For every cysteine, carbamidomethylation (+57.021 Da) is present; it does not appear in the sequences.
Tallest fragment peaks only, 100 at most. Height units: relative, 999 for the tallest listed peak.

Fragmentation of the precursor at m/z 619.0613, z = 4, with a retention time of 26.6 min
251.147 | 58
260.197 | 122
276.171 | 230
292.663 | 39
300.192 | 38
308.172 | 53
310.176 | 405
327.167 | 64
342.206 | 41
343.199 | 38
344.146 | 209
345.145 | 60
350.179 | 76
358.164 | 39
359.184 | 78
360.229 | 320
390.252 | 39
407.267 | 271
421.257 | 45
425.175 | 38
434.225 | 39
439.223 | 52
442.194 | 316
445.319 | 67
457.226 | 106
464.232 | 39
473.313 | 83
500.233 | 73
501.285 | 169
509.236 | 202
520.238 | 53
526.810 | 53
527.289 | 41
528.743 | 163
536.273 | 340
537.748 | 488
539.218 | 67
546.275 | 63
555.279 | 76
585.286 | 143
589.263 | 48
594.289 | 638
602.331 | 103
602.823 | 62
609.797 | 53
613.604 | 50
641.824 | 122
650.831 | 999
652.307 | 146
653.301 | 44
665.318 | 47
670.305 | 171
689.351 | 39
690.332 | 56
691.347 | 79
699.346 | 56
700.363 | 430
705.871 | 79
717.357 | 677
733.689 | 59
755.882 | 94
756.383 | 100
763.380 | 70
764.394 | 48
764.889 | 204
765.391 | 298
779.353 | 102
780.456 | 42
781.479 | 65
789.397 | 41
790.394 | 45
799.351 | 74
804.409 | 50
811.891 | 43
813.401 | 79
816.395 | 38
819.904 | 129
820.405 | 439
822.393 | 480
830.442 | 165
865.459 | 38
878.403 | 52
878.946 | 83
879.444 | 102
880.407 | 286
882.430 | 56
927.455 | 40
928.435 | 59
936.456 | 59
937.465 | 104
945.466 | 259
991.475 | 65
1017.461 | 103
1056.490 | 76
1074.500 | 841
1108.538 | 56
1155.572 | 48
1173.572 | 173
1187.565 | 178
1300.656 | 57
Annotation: y2 (310.18), y3 (439.22), y4 (536.27), y5 (665.32), y6 (779.35), y7 (880.41), y8 (1017.46), y8++ (509.24), y9++ (537.75), y10 (1187.57), y10++ (594.29), y11 (1300.66), y11++ (650.83), y11+++ (434.23), y13++ (764.89), y14++ (822.39), y15++ (878.95), y16++ (936.46), b2 (276.17), b4 (501.29), b4++ (251.15), b5 (602.33), b6 (717.36), b6++ (359.18), b7 (830.44), b8 (945.47), b9 (1074.50), b10 (1173.57), b12++ (700.36), y8-H2O++ (500.23), y10-H2O++ (585.29), y11-H2O++ (641.82), y12-H2O++ (691.35), y13-H2O++ (755.88), y13-NH3++ (756.38), b5-H2O++ (292.66), b6-H2O (699.35), b6-H2O++ (350.18), b7-NH3 (813.40), b8-H2O (927.46), b8-NH3 (928.44), b8-H2O++ (464.23), b9-H2O (1056.49), b9-H2O++ (528.74), b10-H2O (1155.57), internal-LGH (308.17), internal-PQT (327.17), internal-EVI (342.21), internal-DID (344.15), internal-IDE (358.16), internal-ILGH (421.26), internal-PQTD (442.19), internal-PQTDI (555.28), internal-PQTDID (670.31), y13++ isotope (765.39), y15++ isotope (879.44)
Top hit: KFPQTDIDEVILGHTNEPEYK - 99%
Elemental formula: C111H169N27O37; Precursor mass error: -0.5 ppm; Intensity explained: 75%; Neutral mass: 2472.216 Da; Order not shown by the fragments: K1-F2, P3-Q4, Y20-K21

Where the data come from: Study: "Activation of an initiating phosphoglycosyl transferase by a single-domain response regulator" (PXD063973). Organism of origin: Myxococcus xanthus DK 1622. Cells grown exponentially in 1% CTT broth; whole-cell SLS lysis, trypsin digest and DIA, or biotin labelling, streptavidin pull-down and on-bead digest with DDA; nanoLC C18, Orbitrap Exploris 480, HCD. Sample details: strain: DK1622 background; material: cells. The protease used was trypsin. Run on Orbitrap Exploris 480, fragmented with HCD.